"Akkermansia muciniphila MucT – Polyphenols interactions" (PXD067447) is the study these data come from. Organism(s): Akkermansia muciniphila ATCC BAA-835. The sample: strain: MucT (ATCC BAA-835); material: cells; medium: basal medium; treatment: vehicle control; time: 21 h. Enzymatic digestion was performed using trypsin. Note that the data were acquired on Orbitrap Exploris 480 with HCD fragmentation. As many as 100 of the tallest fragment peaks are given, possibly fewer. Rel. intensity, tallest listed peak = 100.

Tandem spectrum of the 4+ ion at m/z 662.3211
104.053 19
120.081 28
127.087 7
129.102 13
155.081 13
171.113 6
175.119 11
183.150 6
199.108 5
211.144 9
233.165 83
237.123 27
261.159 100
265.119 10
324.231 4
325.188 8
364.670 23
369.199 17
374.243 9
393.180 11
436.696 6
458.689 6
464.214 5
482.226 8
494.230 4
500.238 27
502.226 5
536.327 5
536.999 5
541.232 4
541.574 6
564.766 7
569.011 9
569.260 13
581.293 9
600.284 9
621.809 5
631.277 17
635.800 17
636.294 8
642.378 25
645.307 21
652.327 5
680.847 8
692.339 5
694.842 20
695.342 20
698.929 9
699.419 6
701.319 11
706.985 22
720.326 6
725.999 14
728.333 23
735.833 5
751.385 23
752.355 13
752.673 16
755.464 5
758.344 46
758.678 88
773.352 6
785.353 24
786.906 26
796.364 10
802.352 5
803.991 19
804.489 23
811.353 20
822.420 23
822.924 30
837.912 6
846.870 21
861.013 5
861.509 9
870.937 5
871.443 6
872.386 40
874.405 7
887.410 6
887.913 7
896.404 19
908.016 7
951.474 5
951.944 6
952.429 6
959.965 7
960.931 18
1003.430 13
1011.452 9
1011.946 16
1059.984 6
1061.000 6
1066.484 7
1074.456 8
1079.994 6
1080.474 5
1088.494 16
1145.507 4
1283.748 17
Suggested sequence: LFIPGPTEVAPEVLAAMSGPMMGHR and a calcium ion in place of two protons (+37.947 Da), position not fixed by the fragments
Posterior probability: 90%
From protein: Alanine--glyoxylate transaminase (Amuc_0703, B2UQ05) | Position in protein: 5-29 | Taxon: Akkermansia muciniphila
Peak assignments:
261.159 → b2
758.678 → y22^3+i
233.165 → a2
758.344 → y22^3
872.386 → y8
120.081 → imm F
500.238 → y4
785.353 → y7
728.333 → y6
364.670 → y6^2
706.985 → y20^3
846.870 → y16^2
811.353 → y15^2
104.053 → imm M
896.404 → y17^2
960.931 → y18^2
631.277 → y5
369.199 → y3
1011.946 → y19^2+i
1088.494 → y21^2
725.999 → y21^3
569.260 → y22^4+i
155.081 → PG internal
1003.430 → y9
393.180 → y7^2
175.119 → y1
581.293 → PGPTEV internal
1011.452 → y19^2
569.011 → y22^4
211.144 → IP internal
374.243 → b3
482.226 → y4-H2O
1074.456 → y10
887.913 → y17-H2O^2+i
127.087 → PG-CO internal
183.150 → IP-CO internal
887.410 → y17-H2O^2
436.696 → y8^2
171.113 → VA internal
1059.984 → y20^2
802.352 → y15-H2O^2
199.108 → PT internal
1145.507 → y11
541.232 → y15^3